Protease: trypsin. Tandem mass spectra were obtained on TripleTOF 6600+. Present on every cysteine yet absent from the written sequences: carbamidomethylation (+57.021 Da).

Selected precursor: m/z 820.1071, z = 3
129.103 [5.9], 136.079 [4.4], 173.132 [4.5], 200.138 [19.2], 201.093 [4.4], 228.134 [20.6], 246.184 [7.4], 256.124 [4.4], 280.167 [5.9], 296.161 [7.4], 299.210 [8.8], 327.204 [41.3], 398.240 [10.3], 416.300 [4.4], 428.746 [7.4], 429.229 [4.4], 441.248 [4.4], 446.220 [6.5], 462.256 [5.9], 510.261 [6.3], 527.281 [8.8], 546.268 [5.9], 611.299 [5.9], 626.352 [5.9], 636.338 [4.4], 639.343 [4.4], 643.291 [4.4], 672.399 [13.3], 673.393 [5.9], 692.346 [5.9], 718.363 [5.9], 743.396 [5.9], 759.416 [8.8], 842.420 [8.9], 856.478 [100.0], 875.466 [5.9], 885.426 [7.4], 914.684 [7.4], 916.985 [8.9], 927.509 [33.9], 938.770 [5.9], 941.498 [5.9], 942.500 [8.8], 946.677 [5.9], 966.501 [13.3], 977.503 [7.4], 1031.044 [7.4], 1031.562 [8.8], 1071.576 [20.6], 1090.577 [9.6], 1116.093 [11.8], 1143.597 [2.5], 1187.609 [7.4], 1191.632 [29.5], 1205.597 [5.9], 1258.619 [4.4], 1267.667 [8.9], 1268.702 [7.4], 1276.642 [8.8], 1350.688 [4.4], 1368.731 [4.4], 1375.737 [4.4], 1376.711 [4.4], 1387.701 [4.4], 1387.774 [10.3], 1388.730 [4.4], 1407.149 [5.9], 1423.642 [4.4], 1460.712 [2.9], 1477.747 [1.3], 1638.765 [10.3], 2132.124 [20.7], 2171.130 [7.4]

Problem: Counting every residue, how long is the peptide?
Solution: Residues: 23.

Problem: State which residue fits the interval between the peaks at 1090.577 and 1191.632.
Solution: The residue mass of threonine (T) is 101.048, which matches the gap of 101.055.

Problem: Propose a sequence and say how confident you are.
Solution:
1. NLVAEVSTKEPVTYAPSPLSEVK (99%)

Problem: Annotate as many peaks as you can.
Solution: 856.478 y_8 | 327.204 b_3 | 927.509 y_9 | 1191.632 y_11 | 2132.124 y_20 | 228.134 b_2 | 1071.576 b_10 | 200.138 a_2 | 966.501 y_18(2+) | 672.399 y_6 | 1116.093 y_21(2+) | 1387.774 y_13 | 398.240 b_4 | 1090.577 y_10 | 1267.667 b_12 | 916.985 y_17(2+) | 299.210 a_3 | 527.281 b_5 | 759.416 y_7 | 942.500 b_18(2+) | 246.184 y_2 | 428.746 y_8(2+) | 1031.044 y_19(2+) | 510.261 b_5-17 | 129.103 y_1-18 | 462.256 y_4 | 626.352 b_6 | 1368.731 b_13

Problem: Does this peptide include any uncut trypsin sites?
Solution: 1, namely after K9.

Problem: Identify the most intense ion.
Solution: m/z 856.478 corresponds to y_8, i.e. the last 8 residues (PSPLSEVK), charge 1+.